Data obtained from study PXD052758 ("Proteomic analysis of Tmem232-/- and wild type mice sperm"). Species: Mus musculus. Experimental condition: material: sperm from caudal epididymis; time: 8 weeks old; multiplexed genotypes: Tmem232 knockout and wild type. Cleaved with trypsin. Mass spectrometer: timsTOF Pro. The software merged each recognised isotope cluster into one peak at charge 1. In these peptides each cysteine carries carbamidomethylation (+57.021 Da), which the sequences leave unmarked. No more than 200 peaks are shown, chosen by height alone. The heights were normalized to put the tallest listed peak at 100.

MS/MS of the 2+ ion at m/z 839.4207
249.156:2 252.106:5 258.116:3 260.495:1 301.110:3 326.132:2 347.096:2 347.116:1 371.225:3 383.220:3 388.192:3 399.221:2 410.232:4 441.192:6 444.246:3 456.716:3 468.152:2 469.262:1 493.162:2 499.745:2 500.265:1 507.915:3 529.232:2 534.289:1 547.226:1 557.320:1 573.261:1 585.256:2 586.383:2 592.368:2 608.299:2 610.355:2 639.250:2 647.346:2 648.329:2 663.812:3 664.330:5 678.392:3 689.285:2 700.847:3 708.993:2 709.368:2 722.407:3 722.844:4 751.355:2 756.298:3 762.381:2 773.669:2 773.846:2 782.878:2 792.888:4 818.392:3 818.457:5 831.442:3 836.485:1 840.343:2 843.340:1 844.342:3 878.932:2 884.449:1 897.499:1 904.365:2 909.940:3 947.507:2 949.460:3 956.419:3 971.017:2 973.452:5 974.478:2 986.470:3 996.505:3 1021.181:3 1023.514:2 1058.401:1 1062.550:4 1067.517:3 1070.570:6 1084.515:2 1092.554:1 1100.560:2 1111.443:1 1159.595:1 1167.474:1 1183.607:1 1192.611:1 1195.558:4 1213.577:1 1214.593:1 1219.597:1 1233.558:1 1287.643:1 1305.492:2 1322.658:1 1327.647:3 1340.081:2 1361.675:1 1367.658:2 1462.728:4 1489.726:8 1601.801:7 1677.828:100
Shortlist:
1. SRPEDEELKELYGL (0.75)
Observed mass: 1676.827 Da
Peak assignments:
m/z 585.256: b5
m/z 722.407: y6
m/z 818.457: y7-NH3
m/z 843.340: b7
m/z 947.507: y8-NH3
m/z 956.419: b8
m/z 1084.515: b9
m/z 1195.558: b10-H2O